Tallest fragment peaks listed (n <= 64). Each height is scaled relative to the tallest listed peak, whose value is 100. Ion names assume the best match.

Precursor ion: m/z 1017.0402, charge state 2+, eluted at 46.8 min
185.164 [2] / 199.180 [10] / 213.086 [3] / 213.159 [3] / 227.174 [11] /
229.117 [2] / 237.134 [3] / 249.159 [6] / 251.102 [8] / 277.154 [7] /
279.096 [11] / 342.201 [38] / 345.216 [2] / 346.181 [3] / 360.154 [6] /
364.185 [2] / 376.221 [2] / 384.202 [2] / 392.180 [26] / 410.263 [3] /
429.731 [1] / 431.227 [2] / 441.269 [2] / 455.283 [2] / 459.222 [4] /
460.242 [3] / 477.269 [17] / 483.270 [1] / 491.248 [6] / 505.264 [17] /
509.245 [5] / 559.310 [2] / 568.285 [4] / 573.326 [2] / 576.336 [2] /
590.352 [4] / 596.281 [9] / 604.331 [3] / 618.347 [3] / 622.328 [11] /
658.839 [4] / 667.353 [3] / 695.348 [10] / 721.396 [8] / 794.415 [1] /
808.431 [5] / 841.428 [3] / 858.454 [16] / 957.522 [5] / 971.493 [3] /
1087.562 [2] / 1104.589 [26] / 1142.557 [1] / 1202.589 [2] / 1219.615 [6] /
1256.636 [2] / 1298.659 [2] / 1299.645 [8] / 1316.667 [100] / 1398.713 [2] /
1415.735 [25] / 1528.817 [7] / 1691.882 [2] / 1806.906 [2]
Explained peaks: {"int. IV-CO": 185.164, "a2": 199.180, "int. PD": 213.086, "int. IV": 213.159, "b2": 227.174, "int. LD": 229.117, "int. VH": 237.134, "int. YI-CO": 249.159, "int. DY-CO": 251.102, "int. YI": 277.154, "int. DY": 279.096, "b3": 342.201, "y3": 346.181, "int. PDF": 360.154, "int. YIV": 376.221, "int. FVH": 384.202, "int. LDY": 392.180, "int. VPDF": 459.222, "a4": 477.269, "int. FVHV": 483.270, "int. DYIV": 491.248, "b4": 505.264, "y4": 509.245, "a5": 590.352, "int. PDFVH": 596.281, "b5": 618.347, "y5": 622.328, "y11(2+)": 658.839, "int. PDFVHV": 695.348, "y6": 721.396, "y7-NH3": 841.428, "y7": 858.454, "y8": 957.522, "y9-NH3": 1087.562, "y9": 1104.589, "y10-NH3": 1202.589, "y10": 1219.615, "y11-H2O": 1298.659, "y11-NH3": 1299.645, "y11": 1316.667, "y12-NH3": 1398.713, "y12": 1415.735, "y13": 1528.817, "y14": 1691.882, "y15": 1806.906}
ID: LLDYIVPDFVHVLYNGR
Assignment confidence: almost certain, 99%
Other possibilities: none
Theoretical neutral mass: 2032.0782 Da
Mass error: -6.1 ppm
Explained intensity: 91%
From protein: FeS assembly ATPase SufC (Fjoh_1182, A5FKQ6)
Precursor neutral mass: 2032.066 Da
Order not shown by the fragments: N15-R17

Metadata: The analysed material came from Flavobacterium johnsoniae UW101. Conditions of this sample: strain: UW101; material: soluble fraction; extract: SDS-PAGE gel bands, trypsin digest. enzyme=trypsin. Acquisition was done on Orbitrap Fusion Lumos.